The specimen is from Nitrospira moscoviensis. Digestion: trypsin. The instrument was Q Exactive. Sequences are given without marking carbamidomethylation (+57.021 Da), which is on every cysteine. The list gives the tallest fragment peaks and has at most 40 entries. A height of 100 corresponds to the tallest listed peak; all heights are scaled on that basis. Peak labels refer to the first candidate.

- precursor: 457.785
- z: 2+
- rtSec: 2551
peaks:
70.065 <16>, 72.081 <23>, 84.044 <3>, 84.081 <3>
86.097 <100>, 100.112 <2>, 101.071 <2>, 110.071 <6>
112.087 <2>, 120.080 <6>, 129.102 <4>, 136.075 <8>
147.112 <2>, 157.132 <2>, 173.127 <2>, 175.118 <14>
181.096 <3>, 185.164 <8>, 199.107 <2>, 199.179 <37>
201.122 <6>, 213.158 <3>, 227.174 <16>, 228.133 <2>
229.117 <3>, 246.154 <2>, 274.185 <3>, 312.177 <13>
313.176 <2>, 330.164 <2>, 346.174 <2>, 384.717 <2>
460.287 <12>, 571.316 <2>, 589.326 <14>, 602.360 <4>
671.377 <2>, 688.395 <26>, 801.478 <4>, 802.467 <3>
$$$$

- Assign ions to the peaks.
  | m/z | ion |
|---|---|
| 72.081 | imm(V) |
| 84.044 | imm(E-18) |
| 86.097 | imm(L/I) |
| 112.087 | imm(R-17) |
| 175.118 | y1 |
| 185.164 | int. LV-28 |
| 199.179 | a2 |
| 201.122 | int. VE-28 |
| 213.158 | int. LV |
| 227.174 | b2 |
| 229.117 | int. VE |
| 246.154 | y2 |
| 330.164 | int. VET |
| 460.287 | y4 |
| 571.316 | y5-18 |
| 589.326 | y5 |
| 688.395 | y6 |
| 801.478 | y7 |

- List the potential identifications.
  LLVETIAR
Posterior probability: 0.99